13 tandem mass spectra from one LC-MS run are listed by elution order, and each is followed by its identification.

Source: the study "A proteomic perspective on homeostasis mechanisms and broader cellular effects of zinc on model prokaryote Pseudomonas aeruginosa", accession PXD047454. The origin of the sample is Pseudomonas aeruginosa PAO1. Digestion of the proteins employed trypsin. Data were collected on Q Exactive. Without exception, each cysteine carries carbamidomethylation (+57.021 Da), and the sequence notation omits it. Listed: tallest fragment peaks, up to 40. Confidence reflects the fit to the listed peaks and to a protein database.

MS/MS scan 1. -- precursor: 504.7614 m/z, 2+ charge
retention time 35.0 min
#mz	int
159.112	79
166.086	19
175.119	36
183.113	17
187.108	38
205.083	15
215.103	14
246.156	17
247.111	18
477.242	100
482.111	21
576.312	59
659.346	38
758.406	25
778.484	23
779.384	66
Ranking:
#1 SVVM[+15.9949]VGGSTR (confidence 0.90)
Matched intensity: 63%
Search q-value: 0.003
Source protein: Chaperone protein HscA homolog (hscA, Q51382)
Protein's organism: Pseudomonas aeruginosa
Explained peaks: a2 159.112, y1 175.119, b2 187.108, internal VM[+15.9949] 247.111, y5 477.242, y6 576.312, y7-CH4SO 659.346

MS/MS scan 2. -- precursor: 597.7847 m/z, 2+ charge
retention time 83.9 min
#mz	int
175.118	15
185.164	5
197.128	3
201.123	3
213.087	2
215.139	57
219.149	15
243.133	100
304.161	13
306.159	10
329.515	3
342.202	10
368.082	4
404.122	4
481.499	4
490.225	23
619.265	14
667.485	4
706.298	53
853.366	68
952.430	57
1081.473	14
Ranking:
#1 LEVFSEGEER (confidence 0.99)
Matched intensity: 88%
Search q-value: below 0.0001
Source protein: SPOR domain-containing protein (PA5037, Q9HUD4)
Protein's organism: Pseudomonas aeruginosa
Explained peaks: y1 175.118, a2 215.139, b2 243.133, y2 304.161, b3 342.202, y4 490.225, y5 619.265, y6 706.298, y7 853.366, y8 952.430, y9 1081.473

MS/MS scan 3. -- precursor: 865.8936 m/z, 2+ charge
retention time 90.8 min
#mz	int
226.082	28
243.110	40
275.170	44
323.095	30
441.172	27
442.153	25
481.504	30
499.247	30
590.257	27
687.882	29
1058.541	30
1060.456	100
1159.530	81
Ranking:
#1 NQDTLVTDNYYEAGK (confidence 0.90)
Matched intensity: 66%
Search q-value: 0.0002
Source protein: FixH family protein (PA1550, Q9I3G7)
Protein's organism: Pseudomonas aeruginosa
Explained peaks: b2-NH3 226.082, b2 243.110, y3 275.170, b4-H2O 441.172, b4-NH3 442.153, y9 1060.456, y10 1159.530

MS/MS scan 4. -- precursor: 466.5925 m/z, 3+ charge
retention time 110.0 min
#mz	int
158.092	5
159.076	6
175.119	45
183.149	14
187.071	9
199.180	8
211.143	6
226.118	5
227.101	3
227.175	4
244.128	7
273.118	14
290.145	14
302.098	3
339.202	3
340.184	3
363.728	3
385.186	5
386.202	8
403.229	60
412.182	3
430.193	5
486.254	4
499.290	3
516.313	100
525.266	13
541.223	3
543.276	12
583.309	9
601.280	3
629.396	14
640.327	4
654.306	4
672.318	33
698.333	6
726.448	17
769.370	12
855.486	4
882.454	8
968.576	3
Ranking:
#1 ADDKLEPIILDR (confidence 0.99)
Matched intensity: 93%
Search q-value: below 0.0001
Source protein: Elongation factor P (efp, Q9HZZ2)
Protein's organism: Pseudomonas aeruginosa
Explained peaks: y1-NH3 158.092, a2 159.076, y1 175.119, internal PI-CO 183.149, b2 187.071, internal II-CO 199.180, internal PI 211.143, internal EP 227.101, internal II 227.175, internal DK 244.128, y2-NH3 273.118, y2 290.145, b3 302.098, internal LEP 340.184, y6++ 363.728, b7++ 385.186, y3-NH3 386.202, y3 403.229, b4-H2O 412.182, b4 430.193, internal DKLE 486.254, y4-NH3 499.290, y4 516.313, b5-H2O 525.266, b5 543.276, y5 629.396, b6-H2O 654.306, b6 672.318, y6 726.448, b7 769.370, y7 855.486, b8 882.454, y8 968.576

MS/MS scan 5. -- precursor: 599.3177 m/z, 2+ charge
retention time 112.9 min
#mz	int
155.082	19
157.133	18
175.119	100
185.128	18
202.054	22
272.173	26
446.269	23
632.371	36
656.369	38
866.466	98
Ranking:
#1 IAM[+15.9949]SFSVASLR (confidence 0.99)
Matched intensity: 74%
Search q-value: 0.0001
Explained peaks: a2 157.133, y1 175.119, b2 185.128, y4 446.269, y6 632.371, y8 866.466

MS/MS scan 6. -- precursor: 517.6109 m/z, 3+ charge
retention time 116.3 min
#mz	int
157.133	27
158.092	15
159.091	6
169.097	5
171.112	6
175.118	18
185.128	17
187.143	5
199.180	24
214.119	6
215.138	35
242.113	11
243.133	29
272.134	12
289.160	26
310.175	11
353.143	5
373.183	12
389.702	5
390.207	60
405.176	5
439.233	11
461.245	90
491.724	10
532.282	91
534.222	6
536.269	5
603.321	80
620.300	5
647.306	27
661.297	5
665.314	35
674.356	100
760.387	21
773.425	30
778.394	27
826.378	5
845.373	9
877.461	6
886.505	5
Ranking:
#1 IETGTYLVAAAATGGR (confidence 0.99)
Matched intensity: 80%
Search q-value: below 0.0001
Source protein: UDP-N-acetylglucosamine 1-carboxyvinyltransferase (murA, Q9HVW7)
Protein's organism: Pseudomonas aeruginosa
Explained peaks: y1-NH3 158.092, internal VA 171.112, y1 175.118, internal AAA 214.119, a2 215.138, b2 243.133, y3-NH3 272.134, y3 289.160, y4-NH3 373.183, y4 390.207, y5 461.245, y6 532.282, y7 603.321, b6-H2O 647.306, b6 665.314, y8 674.356, b7-H2O 760.387, y9 773.425, b7 778.394, b8 877.461, y10 886.505

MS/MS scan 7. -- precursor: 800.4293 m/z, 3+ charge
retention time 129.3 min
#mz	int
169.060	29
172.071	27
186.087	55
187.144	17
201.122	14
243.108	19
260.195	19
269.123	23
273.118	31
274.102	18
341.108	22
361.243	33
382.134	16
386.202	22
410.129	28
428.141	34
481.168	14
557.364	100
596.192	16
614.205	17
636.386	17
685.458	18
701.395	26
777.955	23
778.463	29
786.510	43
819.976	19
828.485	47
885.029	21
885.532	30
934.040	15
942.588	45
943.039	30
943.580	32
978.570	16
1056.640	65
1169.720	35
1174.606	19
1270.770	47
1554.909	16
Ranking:
#1 ANGDSADITGNLTLNGVTKPVTIK (confidence 0.99)
Matched intensity: 77%
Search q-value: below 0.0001
Source protein: UPF0312 protein PA0423 (PA0423, Q9I690)
Protein's organism: Pseudomonas aeruginosa
Explained peaks: b2-NH3 169.060, internal NG 172.071, b2 186.087, internal VT 201.122, b3 243.108, y2 260.195, internal TGN 273.118, internal DSA 274.102, b4-NH3 341.108, y3 361.243, internal ITGN 386.202, b5-NH3 428.141, y5 557.364, b7-NH3 614.205, y6 685.458, y15++ 777.955, y15++ isotope 778.463, y7 786.510, y16-NH3++ 819.976, y16++ 828.485, y17++ 885.029, y17++ isotope 885.532, y9 942.588, y10 1056.640, y11 1169.720, y12 1270.770, y15 1554.909

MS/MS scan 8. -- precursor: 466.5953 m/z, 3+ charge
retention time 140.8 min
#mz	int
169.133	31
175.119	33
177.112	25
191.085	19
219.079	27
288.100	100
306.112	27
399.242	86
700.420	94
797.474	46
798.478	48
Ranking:
#1 SMSVPVPPLETLK (confidence 0.90)
Matched intensity: 74%
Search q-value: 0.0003
Source protein: Pyruvate dehydrogenase E1 component (aceE, Q59637)
Protein's organism: Pseudomonas aeruginosa
Explained peaks: a2 191.085, b2 219.079, b3-H2O 288.100, b3 306.112, y7++ 399.242, y6 700.420, y7 797.474

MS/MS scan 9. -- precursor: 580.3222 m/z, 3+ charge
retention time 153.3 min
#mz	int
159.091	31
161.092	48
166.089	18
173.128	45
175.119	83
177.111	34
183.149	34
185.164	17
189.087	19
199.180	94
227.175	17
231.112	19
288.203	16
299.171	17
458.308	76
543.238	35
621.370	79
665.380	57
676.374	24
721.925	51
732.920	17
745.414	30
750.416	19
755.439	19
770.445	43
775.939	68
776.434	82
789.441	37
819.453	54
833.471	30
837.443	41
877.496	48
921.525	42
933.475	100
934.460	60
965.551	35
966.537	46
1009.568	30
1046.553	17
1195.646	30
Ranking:
#1 TSSLRPIFSEYGLIR (confidence 0.99)
Matched intensity: 36%
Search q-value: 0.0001
Source protein: Adenylosuccinate lyase (purB, Q9I0K9)
Protein's organism: Pseudomonas aeruginosa
Explained peaks: a2 161.092, y1 175.119, b2 189.087, y2 288.203, y4 458.308, y5 621.370, y6 750.416, b7 755.439, y13++ 775.939, y13++ isotope 776.434, y14++ 819.453, y7 837.443

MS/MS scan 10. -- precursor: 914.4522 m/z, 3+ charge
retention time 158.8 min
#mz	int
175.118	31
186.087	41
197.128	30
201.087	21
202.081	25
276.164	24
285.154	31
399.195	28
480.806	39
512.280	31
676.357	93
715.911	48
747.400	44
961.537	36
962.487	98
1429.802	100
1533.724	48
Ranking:
#1 NVANIGQVANQVAGGADEASQASAELTR (confidence 0.90)
Matched intensity: 64%
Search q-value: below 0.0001
Source protein: Probable chemotaxis transducer (PA4633, Q9HVF8)
Protein's organism: Pseudomonas aeruginosa
Explained peaks: y1 175.118, internal AN 186.087, internal EA 201.087, y2 276.164, b3 285.154, b4 399.195, b5 512.280, y6 676.357, y7 747.400, y9 962.487, y16 1533.724

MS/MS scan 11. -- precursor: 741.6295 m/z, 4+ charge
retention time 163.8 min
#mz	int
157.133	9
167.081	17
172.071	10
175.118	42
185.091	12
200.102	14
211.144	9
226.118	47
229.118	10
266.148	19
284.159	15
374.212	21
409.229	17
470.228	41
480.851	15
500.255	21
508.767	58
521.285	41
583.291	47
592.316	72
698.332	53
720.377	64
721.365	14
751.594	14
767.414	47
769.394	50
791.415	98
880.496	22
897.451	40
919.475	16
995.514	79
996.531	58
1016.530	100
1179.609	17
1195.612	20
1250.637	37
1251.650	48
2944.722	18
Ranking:
#1 LGFAVAHAIDPSAPSVADLDPQAQAFAQR (confidence 0.90)
Matched intensity: 69%
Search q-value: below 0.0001
Source protein: NADH-quinone oxidoreductase subunit G (nuoG, Q9I0J6)
Protein's organism: Pseudomonas aeruginosa
Explained peaks: internal PS-H2O 167.081, y1 175.118, internal PS 185.091, internal QA 200.102, internal PQ 226.118, internal ID 229.118, internal PSV-H2O 266.148, internal PSV 284.159, y3 374.212, y9-NH3++ 500.255, y9++ 508.767, y4 521.285, y5 592.316, y6 720.377, b8 767.414, y7 791.415, b9 880.496, y8 919.475, b10 995.514, y9 1016.530, b12 1179.609, b13 1250.637, b13 isotope 1251.650
Probable co-eluting peptide: NGTDGSLTVAINALQSVSSPHR/3 at m/z 742.05, with b2 172.071, y3 409.229, y5 583.291, y7 769.394, y8 897.451, y11 1195.612

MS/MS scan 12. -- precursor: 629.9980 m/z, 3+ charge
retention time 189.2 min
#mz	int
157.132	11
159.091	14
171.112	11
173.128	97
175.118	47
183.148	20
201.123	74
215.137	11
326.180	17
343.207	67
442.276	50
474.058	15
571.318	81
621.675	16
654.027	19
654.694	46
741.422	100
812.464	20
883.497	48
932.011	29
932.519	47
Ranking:
#1 SLSFGELAEAAAGLEVPAR (confidence 0.90)
Matched intensity: 73%
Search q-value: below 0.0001
Source protein: Probable aldehyde dehydrogenase (PA2378, Q9I1A1)
Protein's organism: Pseudomonas aeruginosa
Explained peaks: internal GL 171.112, a2 173.128, y1 175.118, b2 201.123, y3-NH3 326.180, y3 343.207, y4 442.276, y5 571.318, y7 741.422, y8 812.464, y9 883.497

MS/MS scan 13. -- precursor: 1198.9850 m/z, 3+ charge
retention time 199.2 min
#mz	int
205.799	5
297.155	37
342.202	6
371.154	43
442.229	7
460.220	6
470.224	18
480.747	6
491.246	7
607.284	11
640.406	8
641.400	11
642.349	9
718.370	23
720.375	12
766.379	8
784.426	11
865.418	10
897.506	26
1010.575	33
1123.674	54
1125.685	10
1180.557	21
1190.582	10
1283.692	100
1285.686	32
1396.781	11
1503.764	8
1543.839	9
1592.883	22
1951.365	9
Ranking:
#1 LIDAAGKDLLLPGTDVPAQYFLPANALVNLTDGAK (confidence 0.90)
Matched intensity: 75%
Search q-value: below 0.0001
Source protein: DNA-directed RNA polymerase subunit beta' (rpoC, Q9HWC9)
Protein's organism: Pseudomonas aeruginosa
Explained peaks: internal PAQ 297.155, b3 342.202, internal PGTD 371.154, internal PAQY 460.220, internal PGTDV 470.224, y5 491.246, internal PAQYF 607.284, y13++ 642.349, y7 718.370, internal PAQYFL 720.375, b8 784.426, b9 897.506, b10 1010.575, b11 1123.674, y13 1283.692, y14 1396.781, y15 1543.839, b16 1592.883